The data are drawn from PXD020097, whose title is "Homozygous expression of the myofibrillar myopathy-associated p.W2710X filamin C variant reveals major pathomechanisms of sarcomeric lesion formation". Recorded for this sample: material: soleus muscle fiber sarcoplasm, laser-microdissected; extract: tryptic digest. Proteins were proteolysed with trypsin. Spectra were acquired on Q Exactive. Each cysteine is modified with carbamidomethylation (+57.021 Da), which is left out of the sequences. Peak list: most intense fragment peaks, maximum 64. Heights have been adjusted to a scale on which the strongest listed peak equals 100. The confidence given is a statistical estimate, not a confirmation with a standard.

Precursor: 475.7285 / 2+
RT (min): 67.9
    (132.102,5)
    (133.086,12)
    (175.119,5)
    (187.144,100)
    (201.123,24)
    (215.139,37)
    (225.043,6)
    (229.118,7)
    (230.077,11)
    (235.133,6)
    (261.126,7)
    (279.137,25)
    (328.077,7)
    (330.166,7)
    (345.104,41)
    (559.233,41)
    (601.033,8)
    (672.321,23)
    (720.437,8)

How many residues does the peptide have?
It has 8 residues.

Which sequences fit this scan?
TLDNDIM[+15.9949]L
Posterior probability: 99%

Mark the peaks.
- y_1, 132.10
- y_2, 279.14
- b_2, 215.14
- b_3, 330.17
- b_5, 559.23
- b_6, 672.32
- y_2-H2O, 261.13
- a_2, 187.14
- int. LD-CO, 201.12
- int. LD, 229.12
- int. DN, 230.08
- int. DND, 345.10

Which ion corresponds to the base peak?
That peak, m/z 187.144, is a_2: the first 2 residues (TL), charge 1+, minus CO.

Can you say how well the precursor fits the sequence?
The calculated m/z is 475.7286, so the error is -0.2 ppm.

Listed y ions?
y1 and y2.